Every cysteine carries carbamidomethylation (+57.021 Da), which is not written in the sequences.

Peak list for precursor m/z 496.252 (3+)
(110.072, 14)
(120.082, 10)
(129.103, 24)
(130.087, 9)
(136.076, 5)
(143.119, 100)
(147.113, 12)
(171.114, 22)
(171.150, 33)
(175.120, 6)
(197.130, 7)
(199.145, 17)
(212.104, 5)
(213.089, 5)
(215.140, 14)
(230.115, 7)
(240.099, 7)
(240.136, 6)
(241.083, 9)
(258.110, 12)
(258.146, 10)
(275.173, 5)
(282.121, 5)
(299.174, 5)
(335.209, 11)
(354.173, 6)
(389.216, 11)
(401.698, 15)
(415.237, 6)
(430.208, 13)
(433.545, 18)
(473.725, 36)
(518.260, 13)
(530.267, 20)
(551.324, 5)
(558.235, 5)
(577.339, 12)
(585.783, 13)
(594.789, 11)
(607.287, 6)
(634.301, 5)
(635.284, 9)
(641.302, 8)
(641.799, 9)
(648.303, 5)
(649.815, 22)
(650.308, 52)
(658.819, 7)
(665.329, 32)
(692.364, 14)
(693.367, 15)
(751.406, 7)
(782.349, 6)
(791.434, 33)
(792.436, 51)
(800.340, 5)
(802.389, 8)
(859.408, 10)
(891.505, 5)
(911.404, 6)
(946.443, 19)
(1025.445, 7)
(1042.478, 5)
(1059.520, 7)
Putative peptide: GLQELSGHFENQK (prob. 99%)
Calculated monoisotopic mass: 1485.7212 Da
Share of listed intensity explained: 60%
Cleavages seen: 11 of 12
Source protein: Drebrin (DBN1, Q16643)
Position in protein: 50-62
Taxon: Homo sapiens
Residues whose order the peaks leave open: G1-L2
Peak assignments: 147.113 [y1], 275.173 [y2], 389.216 [y3], 518.260 [y4], 665.329 [y5], 802.389 [y6], 401.698 [y6++], 859.408 [y7], 430.208 [y7++], 946.443 [y8], 473.725 [y8++], 1059.520 [y9], 530.267 [y9++], 594.789 [y10++], 658.819 [y11++], 171.114 [b2], 299.174 [b3], 129.103 [y1-H2O], 130.087 [y1-NH3], 258.146 [y2-NH3], 648.303 [y5-NH3], 585.783 [y10-H2O++], 649.815 [y11-H2O++], 650.308 [y11-NH3++], 143.119 [a2], 230.115 [int QE-CO], 240.099 [int QE-H2O], 258.110 [int QE], 282.121 [int SGH], 110.072 [H immonium], 120.082 [F immonium]

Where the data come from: The sample under study is from Homo sapiens. Peptide fragmentation: HCD.